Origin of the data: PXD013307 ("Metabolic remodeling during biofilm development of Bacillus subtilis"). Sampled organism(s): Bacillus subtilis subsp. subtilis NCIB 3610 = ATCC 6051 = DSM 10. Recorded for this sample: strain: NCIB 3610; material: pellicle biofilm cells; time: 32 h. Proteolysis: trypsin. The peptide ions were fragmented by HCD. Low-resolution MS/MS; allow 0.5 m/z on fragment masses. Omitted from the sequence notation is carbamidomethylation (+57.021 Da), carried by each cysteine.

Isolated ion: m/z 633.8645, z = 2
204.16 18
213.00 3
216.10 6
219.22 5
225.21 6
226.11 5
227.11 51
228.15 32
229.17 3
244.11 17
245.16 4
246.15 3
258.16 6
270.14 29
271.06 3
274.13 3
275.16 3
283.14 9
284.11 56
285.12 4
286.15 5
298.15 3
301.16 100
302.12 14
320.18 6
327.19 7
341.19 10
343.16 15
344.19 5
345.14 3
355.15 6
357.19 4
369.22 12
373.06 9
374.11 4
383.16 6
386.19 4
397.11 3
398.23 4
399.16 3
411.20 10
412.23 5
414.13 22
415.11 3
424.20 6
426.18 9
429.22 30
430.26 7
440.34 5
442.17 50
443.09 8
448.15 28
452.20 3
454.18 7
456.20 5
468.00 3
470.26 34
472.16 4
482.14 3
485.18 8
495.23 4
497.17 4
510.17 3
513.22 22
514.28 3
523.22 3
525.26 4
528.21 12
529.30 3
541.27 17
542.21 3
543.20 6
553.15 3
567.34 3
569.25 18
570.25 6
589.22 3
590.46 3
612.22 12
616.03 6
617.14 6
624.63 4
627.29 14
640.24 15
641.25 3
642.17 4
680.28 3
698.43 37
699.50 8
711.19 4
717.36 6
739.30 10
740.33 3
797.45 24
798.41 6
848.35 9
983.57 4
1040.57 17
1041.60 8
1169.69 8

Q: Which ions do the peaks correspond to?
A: y2+ at 204.16 | b2+ at 227.11 | y3-H2O+ at 283.14 | b3+ at 284.11 | y3+ at 301.16 | y4-H2O+ at 411.20 | y4+ at 429.22 | y4+ isotope at 430.26 | a4+ at 442.17 | b4-H2O+ at 452.20 | b4+ at 470.26 | y5+ at 528.21 | y5+ isotope at 529.30 | a5+ at 541.27 | b5+ at 569.25 | b5+ isotope at 570.25 | y6+ at 627.29 | b6+ at 640.24 | b6+ isotope at 641.25 | y7+ at 698.43 | y7+ isotope at 699.50 | b7+ at 739.30 | b7+ isotope at 740.33 | y8+ at 797.45 | y8+ isotope at 798.41 | y9+ at 983.57 | y10+ at 1040.57 | y10+ isotope at 1041.60 | y11+ at 1169.69

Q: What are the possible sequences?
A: PEGWVAVVKPGK (99%)

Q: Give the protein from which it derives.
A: Large ribosomal subunit protein uL16 (rplP, P14577), residues 90 to 101.

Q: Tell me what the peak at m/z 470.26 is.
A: m/z 470.26 = b4+; the first 4 residues (PEGW), charge 1+.